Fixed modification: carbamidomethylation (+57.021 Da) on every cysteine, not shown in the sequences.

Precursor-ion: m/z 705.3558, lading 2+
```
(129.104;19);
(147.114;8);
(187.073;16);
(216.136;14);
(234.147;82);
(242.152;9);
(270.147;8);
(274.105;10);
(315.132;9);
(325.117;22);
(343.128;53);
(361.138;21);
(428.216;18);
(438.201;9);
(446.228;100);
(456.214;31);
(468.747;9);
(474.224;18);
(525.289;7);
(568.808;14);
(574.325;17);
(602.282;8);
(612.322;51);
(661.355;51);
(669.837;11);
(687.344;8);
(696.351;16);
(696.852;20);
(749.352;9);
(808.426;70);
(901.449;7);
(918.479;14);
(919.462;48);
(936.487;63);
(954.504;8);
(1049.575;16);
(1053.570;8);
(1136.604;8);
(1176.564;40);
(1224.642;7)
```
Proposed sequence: ADSSIQFSKPDSK (prob. 99%)
Formula: C60H96N16O23 | Cleavages seen: 11 of 12 | Protein: Sprouty-related, EVH1 domain-containing protein 1 (SPRED1, Q7Z699) | Position in protein: 276-288 | Organism: Homo sapiens | Order not shown by the fragments: P10-D11
Ion assignments: 129.104 [y1-H2O], 147.114 [y1], 187.073 [b2], 216.136 [y2-H2O], 234.147 [y2], 242.152 [internal IQ], 274.105 [b3], 343.128 [b4-H2O], 361.138 [b4], 428.216 [y4-H2O], 446.228 [y4], 456.214 [b5-H2O], 468.747 [y8²⁺], 474.224 [b5], 525.289 [y9²⁺], 568.808 [y10²⁺], 574.325 [y5], 602.282 [b6], 612.322 [y11²⁺], 661.355 [y6], 669.837 [y12²⁺], 696.351 [p-H2O²⁺], 696.852 [p-H2O²⁺ iso1], 749.352 [b7], 808.426 [y7], 918.479 [y8-H2O], 919.462 [y8-NH3], 936.487 [y8], 1049.575 [y9], 1136.604 [y10], 1176.564 [b11]

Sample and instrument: The origin of the sample is Homo sapiens. Fragmentation was carried out by HCD.